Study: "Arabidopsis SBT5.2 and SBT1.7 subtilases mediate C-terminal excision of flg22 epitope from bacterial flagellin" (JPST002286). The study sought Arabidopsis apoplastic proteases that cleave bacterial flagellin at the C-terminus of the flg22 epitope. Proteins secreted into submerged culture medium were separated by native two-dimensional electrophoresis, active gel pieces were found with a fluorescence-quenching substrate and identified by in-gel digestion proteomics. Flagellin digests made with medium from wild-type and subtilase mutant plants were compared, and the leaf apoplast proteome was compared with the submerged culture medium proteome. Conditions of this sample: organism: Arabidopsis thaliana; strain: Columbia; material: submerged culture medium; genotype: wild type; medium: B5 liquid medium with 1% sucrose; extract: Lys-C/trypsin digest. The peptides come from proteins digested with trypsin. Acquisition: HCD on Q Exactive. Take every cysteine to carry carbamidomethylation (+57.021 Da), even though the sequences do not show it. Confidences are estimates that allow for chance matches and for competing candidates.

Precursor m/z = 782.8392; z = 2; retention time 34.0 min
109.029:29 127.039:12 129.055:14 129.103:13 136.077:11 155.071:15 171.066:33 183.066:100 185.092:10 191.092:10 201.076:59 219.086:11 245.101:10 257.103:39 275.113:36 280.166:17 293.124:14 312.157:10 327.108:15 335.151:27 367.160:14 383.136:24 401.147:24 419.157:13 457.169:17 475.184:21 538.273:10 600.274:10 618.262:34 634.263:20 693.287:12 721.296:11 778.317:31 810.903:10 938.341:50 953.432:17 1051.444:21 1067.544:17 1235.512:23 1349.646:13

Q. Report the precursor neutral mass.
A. That works out to 1563.664 Da: (m/z − 1.00728) × 2.

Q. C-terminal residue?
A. R, that is, arginine.

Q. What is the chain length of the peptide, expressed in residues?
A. Peptide length = 14 residues.

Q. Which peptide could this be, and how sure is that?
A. ESLPSICGSPSDCR
Estimated confidence: near certain

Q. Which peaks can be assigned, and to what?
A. b3-H2O at 312.157, y2 at 335.151, y11^2 at 618.262, y5 at 634.263, y6 at 721.296, y7 at 778.317, y8 at 938.341, y9 at 1051.444, y11 at 1235.512

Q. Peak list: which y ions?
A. y2, y5, y6, y7, y8, y9 and y11.